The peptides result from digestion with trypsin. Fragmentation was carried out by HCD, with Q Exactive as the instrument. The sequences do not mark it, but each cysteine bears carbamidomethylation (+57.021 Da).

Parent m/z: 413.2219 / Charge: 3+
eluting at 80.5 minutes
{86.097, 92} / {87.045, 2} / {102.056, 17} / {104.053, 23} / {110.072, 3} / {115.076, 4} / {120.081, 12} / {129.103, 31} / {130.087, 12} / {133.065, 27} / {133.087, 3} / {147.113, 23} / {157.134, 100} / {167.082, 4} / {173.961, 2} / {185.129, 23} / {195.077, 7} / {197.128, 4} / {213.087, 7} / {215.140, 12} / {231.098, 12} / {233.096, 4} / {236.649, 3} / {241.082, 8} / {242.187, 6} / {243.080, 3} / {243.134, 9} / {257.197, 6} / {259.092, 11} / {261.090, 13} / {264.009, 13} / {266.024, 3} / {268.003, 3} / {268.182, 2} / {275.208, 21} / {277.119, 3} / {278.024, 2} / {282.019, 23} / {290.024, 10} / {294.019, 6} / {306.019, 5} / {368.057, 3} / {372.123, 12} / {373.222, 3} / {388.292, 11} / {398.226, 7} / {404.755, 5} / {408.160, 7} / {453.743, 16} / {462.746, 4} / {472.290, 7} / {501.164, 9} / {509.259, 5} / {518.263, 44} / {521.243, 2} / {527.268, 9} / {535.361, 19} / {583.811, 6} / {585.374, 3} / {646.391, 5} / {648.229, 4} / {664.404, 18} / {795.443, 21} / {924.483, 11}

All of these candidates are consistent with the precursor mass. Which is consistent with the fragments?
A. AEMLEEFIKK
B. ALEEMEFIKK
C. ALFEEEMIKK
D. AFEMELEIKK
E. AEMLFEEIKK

B, that is, ALEEMEFIKK.

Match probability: 0.99
Peaks accounted for: 147.113: y1+, 275.208: y2+, 388.292: y3+, 535.361: y4+, 268.182: y4++, 664.404: y5+, 795.443: y6+, 398.226: y6++, 924.483: y7+, 462.746: y7++, 527.268: y8++, 583.811: y9++, 185.129: b2+, 129.103: y1-H2O+, 130.087: y1-NH3+, 257.197: y2-H2O+, 646.391: y5-H2O+, 453.743: y7-H2O++, 518.263: y8-H2O++, 157.134: a2+, 215.140: internal LE-CO, 231.098: internal EE-CO, 233.096: internal EM-CO, 241.082: internal EE-H2O, 242.187: internal IK, 243.080: internal EM-H2O, 243.134: internal LE, 259.092: internal EE, 261.090: internal EM, 277.119: internal EF, 408.160: internal MEF, 521.243: internal MEFI, 86.097: imm(L/I), 102.056: imm(E), 104.053: imm(M), 120.081: imm(F)